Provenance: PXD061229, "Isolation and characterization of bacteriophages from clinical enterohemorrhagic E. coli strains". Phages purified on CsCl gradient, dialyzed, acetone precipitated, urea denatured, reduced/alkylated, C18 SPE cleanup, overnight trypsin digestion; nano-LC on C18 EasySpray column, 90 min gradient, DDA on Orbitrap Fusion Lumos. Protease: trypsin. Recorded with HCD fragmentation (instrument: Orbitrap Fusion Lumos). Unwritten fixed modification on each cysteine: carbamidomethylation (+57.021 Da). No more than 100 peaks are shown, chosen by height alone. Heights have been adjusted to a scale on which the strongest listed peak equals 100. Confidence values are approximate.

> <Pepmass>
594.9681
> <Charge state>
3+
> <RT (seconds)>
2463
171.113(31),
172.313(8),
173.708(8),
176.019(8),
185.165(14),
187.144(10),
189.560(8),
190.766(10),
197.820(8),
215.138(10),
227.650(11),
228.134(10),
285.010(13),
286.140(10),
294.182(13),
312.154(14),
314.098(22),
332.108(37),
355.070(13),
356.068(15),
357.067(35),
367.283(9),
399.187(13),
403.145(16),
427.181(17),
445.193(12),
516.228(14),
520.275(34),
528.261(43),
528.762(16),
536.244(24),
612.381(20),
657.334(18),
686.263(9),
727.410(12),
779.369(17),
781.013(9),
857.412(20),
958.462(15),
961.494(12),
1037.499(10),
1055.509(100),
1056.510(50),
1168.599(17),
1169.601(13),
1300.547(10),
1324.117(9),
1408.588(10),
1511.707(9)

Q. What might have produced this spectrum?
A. VADDTILPTAEHPEFK 99%

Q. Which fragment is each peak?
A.
m/z 294.182: y2 +FK
m/z 520.275: y4 +PE
m/z 657.334: y5 +H
m/z 857.412: y7 +AE
m/z 958.462: y8 +T
m/z 1055.509: y9 +P
m/z 528.261: y9^2
m/z 1168.599: y10 +L
m/z 171.113: b2 +VA
m/z 286.140: b3 +D
m/z 1037.499: y9-H2O
m/z 314.098: int. DDT-H2O
m/z 332.108: int. DDT
m/z 399.187: int. PTAE
m/z 403.145: int. ADDT
m/z 445.193: int. DDTI
m/z 536.244: int. PTAEH
m/z 528.762: y9^2 13C
m/z 1056.510: y9 13C
m/z 1169.601: y10 13C